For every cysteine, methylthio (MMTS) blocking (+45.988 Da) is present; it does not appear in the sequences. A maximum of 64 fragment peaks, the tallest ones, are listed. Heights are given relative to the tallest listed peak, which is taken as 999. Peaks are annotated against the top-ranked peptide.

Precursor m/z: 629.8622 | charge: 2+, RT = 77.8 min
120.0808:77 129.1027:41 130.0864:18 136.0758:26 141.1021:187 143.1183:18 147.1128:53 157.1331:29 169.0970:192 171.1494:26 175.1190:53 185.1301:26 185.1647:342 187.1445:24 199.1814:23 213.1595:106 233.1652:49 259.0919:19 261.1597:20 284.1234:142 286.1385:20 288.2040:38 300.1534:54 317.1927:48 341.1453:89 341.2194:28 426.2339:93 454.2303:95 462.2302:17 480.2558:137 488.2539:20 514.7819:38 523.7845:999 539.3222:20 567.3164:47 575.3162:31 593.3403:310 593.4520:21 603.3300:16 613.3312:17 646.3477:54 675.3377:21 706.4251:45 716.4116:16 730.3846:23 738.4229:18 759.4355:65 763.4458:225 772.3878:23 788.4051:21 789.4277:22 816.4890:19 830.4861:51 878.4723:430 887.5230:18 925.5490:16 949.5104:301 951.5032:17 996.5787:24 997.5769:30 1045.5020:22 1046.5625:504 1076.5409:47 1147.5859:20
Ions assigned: 136.08 [imm(Y)], 141.10 [int. PA-CO], 169.10 [int. PA], 175.12 [y1], 185.16 [a2], 213.16 [b2], 284.12 [int. PAD], 286.14 [int. DGI], 317.19 [y3], 341.15 [int. PADG], 454.23 [int. PADGI], 480.26 [y4], 514.78 [y10-H2O(2+)], 523.78 [y10(2+)], 567.32 [int. PADGIL], 593.34 [y5], 706.43 [y6], 763.45 [y7], 878.47 [y8], 949.51 [y9], 1046.56 [y10]
Interpretation: LVPADGILYAAR [99%]
Calculated monoisotopic mass: 1257.7081 Da
Explained intensity: 77%
Cleavages seen: 9 of 11
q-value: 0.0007

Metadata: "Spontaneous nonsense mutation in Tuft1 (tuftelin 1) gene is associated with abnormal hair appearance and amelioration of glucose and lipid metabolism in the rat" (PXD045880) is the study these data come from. Species of origin: Rattus norvegicus. Liver powder solubilised in 1% SDS, reduced with TCEP, alkylated with MMTS, SP4 cleanup, Lys-C/trypsin digestion, C18 desalting; 50 cm C18 nanoLC, 120 min gradient, Orbitrap Exploris 480 DDA with FAIMS (-40/-60 V). Experimental condition: strain: BXH6 recombinant inbred; material: liver; genotype: Tuft1 nonsense mutant. Proteins were proteolysed with trypsin. Setup: Orbitrap Exploris 480, HCD.